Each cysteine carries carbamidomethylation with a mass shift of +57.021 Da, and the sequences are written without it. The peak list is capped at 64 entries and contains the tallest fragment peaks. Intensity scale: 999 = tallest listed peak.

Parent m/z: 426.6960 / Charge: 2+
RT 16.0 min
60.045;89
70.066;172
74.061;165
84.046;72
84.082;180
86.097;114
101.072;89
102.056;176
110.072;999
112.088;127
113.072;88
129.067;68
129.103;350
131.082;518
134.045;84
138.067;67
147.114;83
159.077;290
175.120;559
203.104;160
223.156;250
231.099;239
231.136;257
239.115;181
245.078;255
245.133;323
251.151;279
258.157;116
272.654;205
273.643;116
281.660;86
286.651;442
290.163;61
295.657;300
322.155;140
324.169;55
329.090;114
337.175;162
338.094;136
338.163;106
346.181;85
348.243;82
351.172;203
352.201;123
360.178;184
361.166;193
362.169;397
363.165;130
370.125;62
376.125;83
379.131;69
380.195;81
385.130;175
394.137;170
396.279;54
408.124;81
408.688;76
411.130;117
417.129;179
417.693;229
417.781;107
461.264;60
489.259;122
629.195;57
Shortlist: {"HLTHTED": 0.85}
Elemental formula: C35H53N11O14; Mass error: +0.1 ppm; Intensity explained: 38%; Backbone bonds with an ion: 5 of 6; Source protein: Uncharacterized protein (Esi_0013_0050, D8LE73); Protein positions: 68-74; Species: Ectocarpus siliculosus
Fragment annotation: {"imm T": 74.061, "imm E-H2O": 84.046, "imm L/I": 86.097, "imm E": 102.056, "imm H": 110.072, "y1": 134.045, "a2": 223.156, "y2-H2O": 245.078, "b4++": 245.133, "b2": 251.151, "b5-H2O++": 286.651, "b5++": 295.657, "b6-H2O++": 351.172, "b3": 352.201, "b6++": 360.178, "prec-H2O++": 417.693, "a4": 461.264, "b4": 489.259}

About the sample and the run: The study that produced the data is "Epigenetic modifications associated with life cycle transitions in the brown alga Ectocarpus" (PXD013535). Sampled organism(s): Ectocarpus siliculosus. The study surveys histone post-translational modifications in the brown alga Ectocarpus by mass spectrometry of gel-purified histones. It combines this census with ChIP-seq and RNA-seq of sporophyte and gametophyte generations to relate histone marks to generation-biased gene expression. The deposited runs are identification runs. The sample: strain: Ec32; material: histones from isolated nuclei; extract: acid-extracted histones, SDS-PAGE gel band, protease digest. The peptides result from digestion with trypsin. Spectra were acquired by HCD fragmentation; the instrument was Q Exactive HF-X.